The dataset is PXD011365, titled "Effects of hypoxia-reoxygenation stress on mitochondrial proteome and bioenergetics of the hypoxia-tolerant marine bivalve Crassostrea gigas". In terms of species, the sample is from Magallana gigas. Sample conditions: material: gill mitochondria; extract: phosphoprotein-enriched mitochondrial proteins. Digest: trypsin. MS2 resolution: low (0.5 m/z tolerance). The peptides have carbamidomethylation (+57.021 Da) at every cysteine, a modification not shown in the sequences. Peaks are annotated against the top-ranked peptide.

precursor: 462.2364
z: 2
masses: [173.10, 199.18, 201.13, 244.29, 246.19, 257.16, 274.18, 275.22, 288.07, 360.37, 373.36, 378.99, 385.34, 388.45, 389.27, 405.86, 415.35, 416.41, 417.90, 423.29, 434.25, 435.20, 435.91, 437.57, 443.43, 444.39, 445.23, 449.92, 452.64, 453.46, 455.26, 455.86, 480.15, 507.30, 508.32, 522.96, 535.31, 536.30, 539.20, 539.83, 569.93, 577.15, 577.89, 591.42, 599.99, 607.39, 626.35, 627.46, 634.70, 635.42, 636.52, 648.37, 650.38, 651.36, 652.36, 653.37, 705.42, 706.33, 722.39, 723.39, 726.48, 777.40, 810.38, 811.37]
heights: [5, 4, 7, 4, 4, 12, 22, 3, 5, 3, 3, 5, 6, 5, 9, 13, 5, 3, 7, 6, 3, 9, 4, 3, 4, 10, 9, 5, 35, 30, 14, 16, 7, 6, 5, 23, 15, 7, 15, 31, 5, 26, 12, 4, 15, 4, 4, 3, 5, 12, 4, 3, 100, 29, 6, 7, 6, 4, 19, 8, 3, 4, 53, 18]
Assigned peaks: y2-NH3 (201.13) | a2 (246.19) | b2-NH3 (257.16) | b2 (274.18) | b3 (389.27) | y7++ (405.86) | y5 (535.31) | y6 (650.38) | y6 isotope (651.36) | b7 (777.40) | y7 (810.38) | y7 isotope (811.37)
What it could be:
* ICDFGLAK: secure
Mods: only the fixed ones
Chemical formula: C41H66N10O12S
Calculated mass: 922.4582 Da
Precursor mass error: +0.0 ppm
Share of listed intensity explained: 39%
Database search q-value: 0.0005
Measured neutral mass: 922.458 Da